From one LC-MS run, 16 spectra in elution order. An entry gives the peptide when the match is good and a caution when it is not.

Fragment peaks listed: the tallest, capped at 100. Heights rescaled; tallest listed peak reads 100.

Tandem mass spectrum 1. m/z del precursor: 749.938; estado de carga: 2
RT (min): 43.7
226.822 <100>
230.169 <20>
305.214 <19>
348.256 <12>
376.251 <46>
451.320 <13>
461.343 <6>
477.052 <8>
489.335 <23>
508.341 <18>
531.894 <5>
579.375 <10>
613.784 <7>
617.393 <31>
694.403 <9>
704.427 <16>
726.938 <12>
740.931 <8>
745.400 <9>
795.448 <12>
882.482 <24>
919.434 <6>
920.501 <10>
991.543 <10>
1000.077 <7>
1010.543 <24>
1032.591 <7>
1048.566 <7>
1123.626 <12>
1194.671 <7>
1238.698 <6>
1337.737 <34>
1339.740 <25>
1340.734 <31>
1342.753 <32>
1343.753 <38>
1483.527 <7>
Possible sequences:
#1 [+304.2071]-AIQSTS[+27.9949]AGK[+304.2071] (0.85)
#2 another sequence or form (0.15)
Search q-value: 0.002 | Organism: Bdellovibrio bacteriovorus | Observed mass: 1497.861 Da
Peak annotations:
| m/z | ion |
|---|---|
| 451.320 | y1 |
| 508.341 | y2 |
| 579.375 | y3 |
| 694.403 | y4 |
| 795.448 | y5 |
| 882.482 | y6 |
| 1010.543 | y7 |
| 1123.626 | y8 |
| 376.251 | b1 |
| 489.335 | b2 |
| 617.393 | b3 |
| 704.427 | b4 |
| 920.501 | b6 |
| 991.543 | b7 |
| 1048.566 | b8 |
| 348.256 | a1 |
| 461.343 | a2 |
| 740.931 | prec-H2O²⁺ |
| 305.214 | cleaved tag |

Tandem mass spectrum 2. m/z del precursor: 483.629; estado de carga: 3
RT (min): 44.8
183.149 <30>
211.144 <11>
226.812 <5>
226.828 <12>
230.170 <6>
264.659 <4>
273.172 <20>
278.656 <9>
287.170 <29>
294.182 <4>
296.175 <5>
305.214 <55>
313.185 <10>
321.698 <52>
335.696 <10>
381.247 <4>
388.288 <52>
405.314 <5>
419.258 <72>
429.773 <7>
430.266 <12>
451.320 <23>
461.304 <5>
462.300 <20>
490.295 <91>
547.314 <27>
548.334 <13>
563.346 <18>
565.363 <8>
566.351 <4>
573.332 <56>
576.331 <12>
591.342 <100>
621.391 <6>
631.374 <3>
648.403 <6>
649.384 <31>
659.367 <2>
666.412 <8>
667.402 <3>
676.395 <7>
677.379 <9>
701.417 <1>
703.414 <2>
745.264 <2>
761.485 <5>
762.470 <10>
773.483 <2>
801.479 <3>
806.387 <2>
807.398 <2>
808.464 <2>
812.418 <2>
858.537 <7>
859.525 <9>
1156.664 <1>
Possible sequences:
#1 [+304.2071]-NATPIT[-18.0106]NK[+304.2071] (0.75)
#2 another sequence or form (0.25)
Observed mass: 1447.865 Da
Peak annotations:
| m/z | ion |
|---|---|
| 451.320 | y1 |
| 565.363 | y2 |
| 648.403 | y3 |
| 761.485 | y4 |
| 381.247 | y4²⁺ |
| 858.537 | y5 |
| 429.773 | y5²⁺ |
| 419.258 | b1 |
| 490.295 | b2 |
| 591.342 | b3 |
| 801.479 | b5 |
| 548.334 | y2-NH3 |
| 631.374 | y3-NH3 |
| 573.332 | b3-H2O |
| 462.300 | a2 |
| 563.346 | a3 |
| 773.483 | a5 |
| 183.149 | int PI-CO |
| 211.144 | int PI |
| 294.182 | int PIT[-18.0106] |
| 305.214 | cleaved tag |

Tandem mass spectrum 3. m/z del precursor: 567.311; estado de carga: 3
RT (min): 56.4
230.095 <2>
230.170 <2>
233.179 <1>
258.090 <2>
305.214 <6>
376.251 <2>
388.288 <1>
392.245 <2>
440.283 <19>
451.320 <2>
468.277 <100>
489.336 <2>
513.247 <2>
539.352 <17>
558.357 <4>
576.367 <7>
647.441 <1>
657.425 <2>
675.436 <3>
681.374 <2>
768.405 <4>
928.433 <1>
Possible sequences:
#1 [+304.2071]-ALSVPC[+57.0215]SDS[+27.9949]K[+304.2071] (0.85)
#2 another sequence or form (0.15)
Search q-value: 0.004 | Observed mass: 1698.911 Da
Peak annotations:
| m/z | ion |
|---|---|
| 451.320 | y1 |
| 681.374 | y3 |
| 768.405 | y4 |
| 928.433 | y5 |
| 513.247 | y6²⁺ |
| 376.251 | b1 |
| 489.336 | b2 |
| 576.367 | b3 |
| 675.436 | b4 |
| 558.357 | b3-H2O |
| 657.425 | b4-H2O |
| 647.441 | a4 |
| 305.214 | cleaved tag |

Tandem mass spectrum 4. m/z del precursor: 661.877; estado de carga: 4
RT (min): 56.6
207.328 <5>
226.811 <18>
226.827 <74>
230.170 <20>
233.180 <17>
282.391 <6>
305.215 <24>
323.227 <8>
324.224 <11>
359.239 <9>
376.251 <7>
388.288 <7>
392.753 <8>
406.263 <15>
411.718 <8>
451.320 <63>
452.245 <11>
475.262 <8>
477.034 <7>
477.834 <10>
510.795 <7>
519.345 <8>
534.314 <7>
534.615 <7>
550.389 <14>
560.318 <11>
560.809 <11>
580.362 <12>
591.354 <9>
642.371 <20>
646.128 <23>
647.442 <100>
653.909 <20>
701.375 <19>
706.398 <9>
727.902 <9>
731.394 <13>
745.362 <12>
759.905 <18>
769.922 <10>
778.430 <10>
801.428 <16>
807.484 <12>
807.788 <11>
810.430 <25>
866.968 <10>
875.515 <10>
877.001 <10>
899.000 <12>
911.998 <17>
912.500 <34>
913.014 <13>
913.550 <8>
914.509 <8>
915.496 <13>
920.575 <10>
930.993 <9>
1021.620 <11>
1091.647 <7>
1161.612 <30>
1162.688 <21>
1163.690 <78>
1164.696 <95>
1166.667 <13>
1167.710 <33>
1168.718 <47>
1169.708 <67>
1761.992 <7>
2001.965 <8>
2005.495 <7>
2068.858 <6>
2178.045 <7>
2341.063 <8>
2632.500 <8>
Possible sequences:
#1 [+304.2071]-RNM[+15.9949]INVALNN[+0.9840]GTLQHPVK[+304.2071] (0.70)
#2 [+304.2071]-RNM[+15.9949]INVALN[+0.9840]NGTLQHPVK[+304.2071] (0.10)
#3 [+304.2071]-RNM[+15.9949]IN[+0.9840]VALNNGTLQHPVK[+304.2071] (0.05)
#4 [+304.2071]-RN[+0.9840]M[+15.9949]INVALNNGTLQHPVK[+304.2071] (0.05)
The peaks do not settle the modification site.
Observed mass: 2643.479 Da
Peak annotations for the leading candidate:
| m/z | ion |
|---|---|
| 451.320 | y1 |
| 550.389 | y2 |
| 647.442 | y3 |
| 324.224 | y3²⁺ |
| 392.753 | y4²⁺ |
| 475.262 | b5²⁺ |
| 560.318 | b7²⁺ |
| 731.394 | b10²⁺ |
| 759.905 | b11²⁺ |
| 810.430 | b12²⁺ |
| 866.968 | b13²⁺ |
| 930.993 | b14²⁺ |
| 1168.718 | b8-CH4SO |
| 801.428 | b12-H2O²⁺ |
| 305.215 | cleaved tag |

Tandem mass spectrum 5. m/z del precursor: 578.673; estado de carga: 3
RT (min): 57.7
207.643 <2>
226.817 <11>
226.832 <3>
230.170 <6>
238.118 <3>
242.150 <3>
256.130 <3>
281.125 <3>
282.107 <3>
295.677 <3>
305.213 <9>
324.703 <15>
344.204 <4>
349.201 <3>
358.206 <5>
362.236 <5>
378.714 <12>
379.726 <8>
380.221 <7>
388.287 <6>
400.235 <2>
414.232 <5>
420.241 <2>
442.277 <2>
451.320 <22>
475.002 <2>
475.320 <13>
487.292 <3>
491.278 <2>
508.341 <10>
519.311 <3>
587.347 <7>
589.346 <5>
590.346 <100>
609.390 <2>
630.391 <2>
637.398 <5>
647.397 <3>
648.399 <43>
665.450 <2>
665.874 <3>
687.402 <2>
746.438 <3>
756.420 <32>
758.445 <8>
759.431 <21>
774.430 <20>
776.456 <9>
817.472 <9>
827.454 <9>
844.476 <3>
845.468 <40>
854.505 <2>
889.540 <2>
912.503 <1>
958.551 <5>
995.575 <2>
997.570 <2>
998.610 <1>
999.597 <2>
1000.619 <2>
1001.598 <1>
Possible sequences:
#1 [+304.2071]-GLDPSAIQGT[-18.0106]GK[+304.2071] (0.70)
#2 another sequence or form (0.30)
Observed mass: 1732.997 Da
Peak annotations:
| m/z | ion |
|---|---|
| 451.320 | y1 |
| 508.341 | y2 |
| 648.399 | y4 |
| 324.703 | y4²⁺ |
| 776.456 | y5 |
| 889.540 | y6 |
| 362.236 | b1 |
| 475.320 | b2 |
| 590.346 | b3 |
| 687.402 | b4 |
| 774.430 | b5 |
| 845.468 | b6 |
| 958.551 | b7 |
| 630.391 | y4-H2O |
| 758.445 | y5-H2O |
| 759.431 | y5-NH3 |
| 379.726 | y5-H2O²⁺ |
| 380.221 | y5-NH3²⁺ |
| 756.420 | b5-H2O |
| 827.454 | b6-H2O |
| 746.438 | a5 |
| 817.472 | a6 |
| 238.118 | int PSA-H2O |
| 242.150 | int IQ |
| 256.130 | int PSA |
| 305.213 | cleaved tag |

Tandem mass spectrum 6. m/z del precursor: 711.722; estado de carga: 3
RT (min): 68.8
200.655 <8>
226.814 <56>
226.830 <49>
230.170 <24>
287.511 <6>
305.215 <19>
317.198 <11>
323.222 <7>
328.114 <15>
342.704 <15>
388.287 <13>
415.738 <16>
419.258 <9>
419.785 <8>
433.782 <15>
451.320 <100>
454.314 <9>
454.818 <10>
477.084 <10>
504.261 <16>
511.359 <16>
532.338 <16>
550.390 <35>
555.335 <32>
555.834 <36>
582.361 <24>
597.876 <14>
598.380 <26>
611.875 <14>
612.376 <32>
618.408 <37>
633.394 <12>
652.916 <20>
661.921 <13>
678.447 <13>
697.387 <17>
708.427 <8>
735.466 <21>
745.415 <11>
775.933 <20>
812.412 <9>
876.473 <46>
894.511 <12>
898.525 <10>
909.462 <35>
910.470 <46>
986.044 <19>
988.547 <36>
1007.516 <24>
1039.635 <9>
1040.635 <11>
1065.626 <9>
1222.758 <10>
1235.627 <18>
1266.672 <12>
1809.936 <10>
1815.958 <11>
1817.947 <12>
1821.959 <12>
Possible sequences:
#1 [+304.2071]-NLTS[+27.9949]QMVEYGQVK[+304.2071] (0.85)
#2 another sequence or form (0.15)
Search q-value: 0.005 | Observed mass: 2132.144 Da
Peak annotations:
| m/z | ion |
|---|---|
| 451.320 | y1 |
| 550.390 | y2 |
| 678.447 | y3 |
| 735.466 | y4 |
| 898.525 | y5 |
| 419.258 | b1 |
| 532.338 | b2 |
| 633.394 | b3 |
| 876.473 | b5 |
| 1007.516 | b6 |
| 1235.627 | b8 |
| 305.215 | cleaved tag |

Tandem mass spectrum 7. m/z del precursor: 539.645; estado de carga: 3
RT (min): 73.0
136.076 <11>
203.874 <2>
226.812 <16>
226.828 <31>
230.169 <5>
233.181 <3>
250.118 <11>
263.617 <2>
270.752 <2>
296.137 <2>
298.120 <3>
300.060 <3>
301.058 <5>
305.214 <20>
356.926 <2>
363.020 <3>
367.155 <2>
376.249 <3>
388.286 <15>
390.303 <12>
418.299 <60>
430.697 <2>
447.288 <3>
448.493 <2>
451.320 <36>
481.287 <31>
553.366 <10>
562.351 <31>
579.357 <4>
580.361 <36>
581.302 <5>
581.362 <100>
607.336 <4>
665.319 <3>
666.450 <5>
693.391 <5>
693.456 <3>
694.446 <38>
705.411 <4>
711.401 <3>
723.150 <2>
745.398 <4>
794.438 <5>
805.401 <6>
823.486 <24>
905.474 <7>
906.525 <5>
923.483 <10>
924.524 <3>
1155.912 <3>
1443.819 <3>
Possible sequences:
#1 [+304.2071]-LYIET[-18.0106]MEK[+304.2071] (0.85)
#2 another sequence or form (0.15)
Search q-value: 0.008 | Observed mass: 1615.913 Da
Peak annotations:
| m/z | ion |
|---|---|
| 451.320 | y1 |
| 580.361 | y2 |
| 711.401 | y3 |
| 794.438 | y4 |
| 923.483 | y5 |
| 418.299 | b1 |
| 581.362 | b2 |
| 694.446 | b3 |
| 823.486 | b4 |
| 906.525 | b5 |
| 562.351 | y2-H2O |
| 693.391 | y3-H2O |
| 905.474 | y5-H2O |
| 390.303 | a1 |
| 553.366 | a2 |
| 666.450 | a3 |
| 136.076 | imm Y |
| 305.214 | cleaved tag |

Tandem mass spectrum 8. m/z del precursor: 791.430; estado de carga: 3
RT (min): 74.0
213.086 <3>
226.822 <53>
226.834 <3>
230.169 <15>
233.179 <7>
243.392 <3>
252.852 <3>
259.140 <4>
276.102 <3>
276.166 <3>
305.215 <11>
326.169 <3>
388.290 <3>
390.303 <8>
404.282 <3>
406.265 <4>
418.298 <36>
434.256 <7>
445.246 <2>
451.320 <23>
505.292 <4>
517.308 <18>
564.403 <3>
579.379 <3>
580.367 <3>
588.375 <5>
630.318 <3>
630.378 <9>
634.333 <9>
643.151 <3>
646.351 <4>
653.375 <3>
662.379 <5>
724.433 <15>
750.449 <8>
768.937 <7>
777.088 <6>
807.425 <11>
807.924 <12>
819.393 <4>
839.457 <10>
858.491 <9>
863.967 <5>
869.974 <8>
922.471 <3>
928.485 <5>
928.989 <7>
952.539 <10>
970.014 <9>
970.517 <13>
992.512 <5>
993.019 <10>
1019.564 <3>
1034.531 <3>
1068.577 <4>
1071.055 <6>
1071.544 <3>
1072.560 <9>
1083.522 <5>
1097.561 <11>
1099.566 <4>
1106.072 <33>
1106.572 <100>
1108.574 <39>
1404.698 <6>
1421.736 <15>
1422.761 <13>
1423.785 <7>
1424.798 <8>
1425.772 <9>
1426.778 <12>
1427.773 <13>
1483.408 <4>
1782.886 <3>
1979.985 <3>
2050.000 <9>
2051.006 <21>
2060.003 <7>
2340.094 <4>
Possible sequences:
#1 [+304.2071]-EAEYK[+304.2071]D[-18.0106]WTIEQITR (0.20)
#2 [+304.2071]-EAEYK[+304.2071]DWT[-18.0106]IEQITR (0.20)
#3 another sequence or form (0.60)
The peaks do not settle the modification site.
Observed mass: 2371.268 Da
Peak annotations for the leading candidate:
| m/z | ion |
|---|---|
| 276.166 | y2 |
| 517.308 | y4 |
| 646.351 | y5 |
| 869.974 | y11²⁺ |
| 970.014 | y13²⁺ |
| 434.256 | b1 |
| 505.292 | b2 |
| 634.333 | b3 |
| 807.425 | b8²⁺ |
| 863.967 | b9²⁺ |
| 928.485 | b10²⁺ |
| 992.512 | b11²⁺ |
| 259.140 | y2-NH3 |
| 406.265 | a1 |
| 305.215 | cleaved tag |
| 807.924 | b8²⁺ isotope |
| 928.989 | b10²⁺ isotope |
| 970.517 | y13²⁺ isotope |
| 993.019 | b11²⁺ isotope |

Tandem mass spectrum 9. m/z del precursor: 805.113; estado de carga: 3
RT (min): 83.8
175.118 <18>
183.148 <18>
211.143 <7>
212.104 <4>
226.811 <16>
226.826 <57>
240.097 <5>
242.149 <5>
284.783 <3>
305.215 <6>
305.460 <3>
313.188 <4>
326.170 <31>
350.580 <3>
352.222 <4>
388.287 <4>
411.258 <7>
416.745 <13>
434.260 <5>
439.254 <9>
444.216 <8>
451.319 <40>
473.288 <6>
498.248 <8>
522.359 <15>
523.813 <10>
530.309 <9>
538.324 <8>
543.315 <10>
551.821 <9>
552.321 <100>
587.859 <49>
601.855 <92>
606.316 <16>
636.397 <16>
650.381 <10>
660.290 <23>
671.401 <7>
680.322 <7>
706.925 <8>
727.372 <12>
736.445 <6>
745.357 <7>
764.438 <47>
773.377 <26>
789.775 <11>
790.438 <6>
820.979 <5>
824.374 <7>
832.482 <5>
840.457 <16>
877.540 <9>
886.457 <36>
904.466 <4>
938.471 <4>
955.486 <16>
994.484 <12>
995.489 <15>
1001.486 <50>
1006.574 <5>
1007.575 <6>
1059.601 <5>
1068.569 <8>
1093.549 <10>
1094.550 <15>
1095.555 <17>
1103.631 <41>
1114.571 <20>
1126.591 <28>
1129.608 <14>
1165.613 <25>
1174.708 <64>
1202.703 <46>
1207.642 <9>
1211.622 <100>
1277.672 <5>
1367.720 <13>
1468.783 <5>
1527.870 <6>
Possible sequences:
#1 [+304.2071]-RIEELTGVPIDIIS[+27.9949]TGPDR (0.55)
#2 [+304.2071]-RIEELTGVPIDIIST[+27.9949]GPDR (0.35)
The peaks do not settle the modification site.
Observed mass: 2412.317 Da
Peak annotations for the leading candidate:
| m/z | ion |
|---|---|
| 175.118 | y1 |
| 444.216 | y4 |
| 660.290 | y6 |
| 773.377 | y7 |
| 886.457 | y8 |
| 1001.486 | y9 |
| 1114.571 | y10 |
| 1211.622 | y11 |
| 606.316 | y11²⁺ |
| 1367.720 | y13 |
| 352.222 | b3²⁺ |
| 832.482 | b4 |
| 416.745 | b4²⁺ |
| 473.288 | b5²⁺ |
| 523.813 | b6²⁺ |
| 1103.631 | b7 |
| 552.321 | b7²⁺ |
| 1202.703 | b8 |
| 601.855 | b8²⁺ |
| 650.381 | b9²⁺ |
| 706.925 | b10²⁺ |
| 1527.870 | b11 |
| 764.438 | b11²⁺ |
| 820.979 | b12²⁺ |
| 543.315 | b7-H2O²⁺ |
| 1174.708 | a8 |
| 183.148 | int PI-CO |
| 211.143 | int PI |
| 326.170 | int PID |
| 439.254 | int PIDI |
| 305.215 | cleaved tag |

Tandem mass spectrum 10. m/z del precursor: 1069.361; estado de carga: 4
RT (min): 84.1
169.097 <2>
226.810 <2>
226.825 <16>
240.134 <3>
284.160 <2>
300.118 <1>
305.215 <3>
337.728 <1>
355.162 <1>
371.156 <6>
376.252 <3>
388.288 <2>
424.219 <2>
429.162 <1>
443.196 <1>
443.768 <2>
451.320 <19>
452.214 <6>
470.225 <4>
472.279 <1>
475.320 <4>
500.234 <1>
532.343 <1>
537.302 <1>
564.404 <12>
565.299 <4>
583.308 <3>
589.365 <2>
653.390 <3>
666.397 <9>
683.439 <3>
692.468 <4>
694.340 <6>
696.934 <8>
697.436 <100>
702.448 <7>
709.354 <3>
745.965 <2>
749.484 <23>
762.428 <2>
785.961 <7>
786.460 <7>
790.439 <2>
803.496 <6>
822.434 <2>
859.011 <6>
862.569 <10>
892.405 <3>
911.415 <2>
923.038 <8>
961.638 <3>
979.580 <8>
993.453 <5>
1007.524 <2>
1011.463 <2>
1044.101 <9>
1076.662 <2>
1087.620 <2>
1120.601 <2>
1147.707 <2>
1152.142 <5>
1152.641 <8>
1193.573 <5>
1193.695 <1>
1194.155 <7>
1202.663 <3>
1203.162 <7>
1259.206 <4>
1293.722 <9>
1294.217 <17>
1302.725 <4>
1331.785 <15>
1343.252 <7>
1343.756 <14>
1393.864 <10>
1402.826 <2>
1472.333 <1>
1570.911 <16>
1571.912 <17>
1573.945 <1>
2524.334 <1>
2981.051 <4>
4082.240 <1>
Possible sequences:
#1 [+304.2071]-AVGGLTTGK[+304.2071]PPEQIESETLSVPAAPSADVLGQLK[+304.2071] picked at isotope +1 (0.99)
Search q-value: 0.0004 | Organism: Bdellovibrio bacteriovorus | Observed mass: 4273.415 Da (M+1 peak)
Peak annotations:
| m/z | ion |
|---|---|
| 451.320 | y1 |
| 564.404 | y2 |
| 692.468 | y3 |
| 749.484 | y4 |
| 862.569 | y5 |
| 961.638 | y6 |
| 1076.662 | y7 |
| 1147.707 | y8 |
| 1331.785 | y10 |
| 666.397 | y10²⁺ |
| 1402.826 | y11 |
| 1570.911 | y13 |
| 785.961 | y13²⁺ |
| 376.252 | b1 |
| 475.320 | b2 |
| 532.343 | b3 |
| 589.365 | b4 |
| 702.448 | b5 |
| 803.496 | b6 |
| 1393.864 | b9 |
| 697.436 | b9²⁺ |
| 745.965 | b10²⁺ |
| 859.011 | b12²⁺ |
| 923.038 | b13²⁺ |
| 979.580 | b14²⁺ |
| 1044.101 | b15²⁺ |
| 1087.620 | b16²⁺ |
| 1152.142 | b17²⁺ |
| 1202.663 | b18²⁺ |
| 1259.206 | b19²⁺ |
| 1302.725 | b20²⁺ |
| 1194.155 | b18-NH3²⁺ |
| 1293.722 | b20-H2O²⁺ |
| 1294.217 | b20-NH3²⁺ |
| 1343.252 | b21-H2O²⁺ |
| 1343.756 | b21-NH3²⁺ |
| 169.097 | int PA |
| 240.134 | int PAA |
| 284.160 | int SVP |
| 355.162 | int PEQ |
| 371.156 | int PSAD |
| 424.219 | int PAAPS |
| 452.214 | int PPEQ |
| 470.225 | int PSADV |
| 500.234 | int EQIE |
| 565.299 | int PPEQI |
| 583.308 | int PSADVL |
| 694.340 | int PPEQIE |
| 305.215 | cleaved tag |
| 786.460 | y13²⁺ isotope |
| 1152.641 | b17²⁺ isotope |
| 1203.162 | b18²⁺ isotope |
| 1571.912 | y13 isotope |

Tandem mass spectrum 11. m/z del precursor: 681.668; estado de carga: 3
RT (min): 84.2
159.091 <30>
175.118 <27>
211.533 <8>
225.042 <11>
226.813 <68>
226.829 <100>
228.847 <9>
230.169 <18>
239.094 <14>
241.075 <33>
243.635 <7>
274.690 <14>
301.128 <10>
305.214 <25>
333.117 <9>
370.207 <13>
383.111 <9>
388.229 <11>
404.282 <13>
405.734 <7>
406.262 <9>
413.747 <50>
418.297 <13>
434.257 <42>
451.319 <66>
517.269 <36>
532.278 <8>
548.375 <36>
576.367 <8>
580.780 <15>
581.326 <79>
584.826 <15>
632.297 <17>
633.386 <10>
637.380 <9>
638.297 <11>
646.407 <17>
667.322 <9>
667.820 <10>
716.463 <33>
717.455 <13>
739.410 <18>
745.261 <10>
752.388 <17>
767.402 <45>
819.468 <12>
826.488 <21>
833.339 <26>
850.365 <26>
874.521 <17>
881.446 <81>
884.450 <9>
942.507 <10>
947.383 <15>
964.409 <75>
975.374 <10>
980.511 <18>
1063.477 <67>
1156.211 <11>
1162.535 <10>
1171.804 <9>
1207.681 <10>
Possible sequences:
#1 [+304.2071]-EFWNVVNW[+31.9898]DEAAAR (0.90)
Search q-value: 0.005 | Observed mass: 2041.982 Da
Peak annotations:
| m/z | ion |
|---|---|
| 175.118 | y1 |
| 388.229 | y4 |
| 517.269 | y5 |
| 632.297 | y6 |
| 850.365 | y7 |
| 964.409 | y8 |
| 1063.477 | y9 |
| 1162.535 | y10 |
| 434.257 | b1 |
| 581.326 | b2 |
| 767.402 | b3 |
| 881.446 | b4 |
| 980.511 | b5 |
| 833.339 | y7-NH3 |
| 947.383 | y8-NH3 |
| 406.262 | a1 |
| 739.410 | a3 |
| 301.128 | int WN |
| 333.117 | int NW[+31.9898] |
| 159.091 | imm W |
| 305.214 | cleaved tag |

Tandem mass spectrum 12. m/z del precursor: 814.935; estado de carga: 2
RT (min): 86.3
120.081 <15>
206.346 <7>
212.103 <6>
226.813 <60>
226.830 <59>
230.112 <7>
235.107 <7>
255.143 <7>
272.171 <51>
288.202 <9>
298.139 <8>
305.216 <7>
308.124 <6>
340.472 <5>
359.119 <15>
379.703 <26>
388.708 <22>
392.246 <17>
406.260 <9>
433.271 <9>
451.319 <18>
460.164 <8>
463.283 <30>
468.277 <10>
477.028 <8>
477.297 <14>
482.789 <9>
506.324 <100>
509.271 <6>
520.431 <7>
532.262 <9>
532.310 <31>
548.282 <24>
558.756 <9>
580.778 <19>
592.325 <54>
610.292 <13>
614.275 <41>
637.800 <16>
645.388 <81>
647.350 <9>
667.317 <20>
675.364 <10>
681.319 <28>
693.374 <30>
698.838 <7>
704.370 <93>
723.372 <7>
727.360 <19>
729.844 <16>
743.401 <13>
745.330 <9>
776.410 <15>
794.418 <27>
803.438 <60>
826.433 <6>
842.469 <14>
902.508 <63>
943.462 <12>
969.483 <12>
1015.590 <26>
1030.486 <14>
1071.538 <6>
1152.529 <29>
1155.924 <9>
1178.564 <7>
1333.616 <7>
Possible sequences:
#1 [+304.2071]-SAC[+47.9847]IVVGVFEPR (0.90)
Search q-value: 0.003 | Observed mass: 1627.855 Da
Peak annotations:
| m/z | ion |
|---|---|
| 272.171 | y2 |
| 548.282 | y4 |
| 647.350 | y5 |
| 704.370 | y6 |
| 803.438 | y7 |
| 902.508 | y8 |
| 1015.590 | y9 |
| 392.246 | b1 |
| 463.283 | b2 |
| 614.275 | b3 |
| 727.360 | b4 |
| 826.433 | b5 |
| 255.143 | y2-NH3 |
| 120.081 | imm F |
| 305.216 | cleaved tag |

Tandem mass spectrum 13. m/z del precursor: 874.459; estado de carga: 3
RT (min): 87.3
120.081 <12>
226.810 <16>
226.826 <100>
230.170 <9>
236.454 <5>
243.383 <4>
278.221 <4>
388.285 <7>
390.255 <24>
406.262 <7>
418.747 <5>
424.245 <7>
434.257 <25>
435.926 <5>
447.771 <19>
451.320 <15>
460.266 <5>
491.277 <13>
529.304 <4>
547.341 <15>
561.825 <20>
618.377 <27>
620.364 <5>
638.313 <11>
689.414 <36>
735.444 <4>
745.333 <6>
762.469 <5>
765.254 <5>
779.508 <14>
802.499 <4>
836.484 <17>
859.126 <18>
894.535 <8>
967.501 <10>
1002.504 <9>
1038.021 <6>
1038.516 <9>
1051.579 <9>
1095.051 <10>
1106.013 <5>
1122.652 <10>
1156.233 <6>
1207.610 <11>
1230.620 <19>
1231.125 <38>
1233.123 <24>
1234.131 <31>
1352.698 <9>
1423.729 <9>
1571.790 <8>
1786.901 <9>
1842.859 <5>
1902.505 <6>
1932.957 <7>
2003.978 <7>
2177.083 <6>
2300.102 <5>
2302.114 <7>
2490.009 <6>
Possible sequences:
#1 [+304.2071]-ELAAFSQFAS[+27.9949]DLDDATRK[+304.2071] (0.85)
#2 another sequence or form (0.15)
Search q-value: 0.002 | Observed mass: 2620.355 Da
Peak annotations:
| m/z | ion |
|---|---|
| 451.320 | y1 |
| 779.508 | y4 |
| 390.255 | y4²⁺ |
| 894.535 | y5 |
| 447.771 | y5²⁺ |
| 1122.652 | y7 |
| 561.825 | y7²⁺ |
| 1352.698 | y9 |
| 1423.729 | y10 |
| 1932.957 | y14 |
| 2003.978 | y15 |
| 1002.504 | y15²⁺ |
| 1038.021 | y16²⁺ |
| 434.257 | b1 |
| 547.341 | b2 |
| 618.377 | b3 |
| 689.414 | b4 |
| 836.484 | b5 |
| 1051.579 | b7 |
| 1842.859 | b14 |
| 762.469 | y4-NH3 |
| 406.262 | a1 |
| 120.081 | imm F |
| 1038.516 | y16²⁺ isotope |

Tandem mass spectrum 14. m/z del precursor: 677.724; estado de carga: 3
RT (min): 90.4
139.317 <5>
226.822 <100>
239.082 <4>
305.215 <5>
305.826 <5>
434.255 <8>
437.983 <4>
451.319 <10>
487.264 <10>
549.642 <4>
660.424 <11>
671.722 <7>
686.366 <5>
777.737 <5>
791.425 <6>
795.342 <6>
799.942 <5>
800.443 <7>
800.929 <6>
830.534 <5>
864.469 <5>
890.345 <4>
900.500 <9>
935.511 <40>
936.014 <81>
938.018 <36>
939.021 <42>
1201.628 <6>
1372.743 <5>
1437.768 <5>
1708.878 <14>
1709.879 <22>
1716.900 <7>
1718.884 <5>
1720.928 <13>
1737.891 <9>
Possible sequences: no reliable match
Observed mass: 2030.150 Da

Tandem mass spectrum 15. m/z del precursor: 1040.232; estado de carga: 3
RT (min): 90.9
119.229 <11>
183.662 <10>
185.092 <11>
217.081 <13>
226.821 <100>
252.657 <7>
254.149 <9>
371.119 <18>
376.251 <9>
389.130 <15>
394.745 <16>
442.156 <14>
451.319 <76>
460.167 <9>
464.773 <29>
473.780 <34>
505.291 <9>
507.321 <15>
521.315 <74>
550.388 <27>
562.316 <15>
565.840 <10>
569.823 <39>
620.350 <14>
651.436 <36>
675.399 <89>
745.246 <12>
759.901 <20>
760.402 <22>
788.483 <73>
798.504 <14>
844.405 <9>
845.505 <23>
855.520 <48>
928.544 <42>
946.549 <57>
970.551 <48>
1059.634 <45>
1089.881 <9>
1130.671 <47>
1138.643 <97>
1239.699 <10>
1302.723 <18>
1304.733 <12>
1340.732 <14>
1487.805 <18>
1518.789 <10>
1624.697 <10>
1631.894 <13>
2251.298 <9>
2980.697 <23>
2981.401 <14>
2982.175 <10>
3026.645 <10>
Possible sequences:
#1 [+304.2071]-AEGILGTIAGDDTIFTTPAN[+0.9840]GFTVK[+304.2071] (0.99)
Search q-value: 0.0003 | Observed mass: 3117.674 Da
Peak annotations:
| m/z | ion |
|---|---|
| 451.319 | y1 |
| 550.388 | y2 |
| 651.436 | y3 |
| 798.504 | y4 |
| 855.520 | y5 |
| 970.551 | y6 |
| 1138.643 | y8 |
| 569.823 | y8²⁺ |
| 1239.699 | y9 |
| 620.350 | y9²⁺ |
| 1340.732 | y10 |
| 1487.805 | y11 |
| 376.251 | b1 |
| 505.291 | b2 |
| 562.316 | b3 |
| 675.399 | b4 |
| 788.483 | b5 |
| 845.505 | b6 |
| 946.549 | b7 |
| 1059.634 | b8 |
| 1130.671 | b9 |
| 1302.723 | b11 |
| 1518.789 | b13 |
| 1631.894 | b14 |
| 928.544 | b7-H2O |
| 217.081 | int DT |
| 389.130 | int GDDT |

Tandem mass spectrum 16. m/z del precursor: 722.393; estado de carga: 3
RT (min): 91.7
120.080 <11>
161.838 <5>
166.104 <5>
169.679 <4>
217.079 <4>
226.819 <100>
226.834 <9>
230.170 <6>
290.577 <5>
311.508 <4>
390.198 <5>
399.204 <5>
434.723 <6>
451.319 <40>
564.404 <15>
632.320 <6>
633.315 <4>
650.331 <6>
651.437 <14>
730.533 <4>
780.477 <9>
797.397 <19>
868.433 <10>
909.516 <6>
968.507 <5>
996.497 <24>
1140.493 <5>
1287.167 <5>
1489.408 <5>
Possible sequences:
#1 [+304.2071]-TES[+27.9949]FAQLFEESLK[+304.2071] (0.50)
#2 [+304.2071]-T[+27.9949]ESFAQLFEESLK[+304.2071] (0.35)
The peaks do not settle the modification site.
Observed mass: 2164.157 Da
Peak annotations for the leading candidate:
| m/z | ion |
|---|---|
| 451.319 | y1 |
| 564.404 | y2 |
| 651.437 | y3 |
| 780.477 | y4 |
| 909.516 | y5 |
| 650.331 | b3 |
| 797.397 | b4 |
| 868.433 | b5 |
| 996.497 | b6 |
| 632.320 | b3-H2O |
| 120.080 | imm F |

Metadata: Cleaved with trypsin. Spectra were acquired on Orbitrap Fusion Lumos.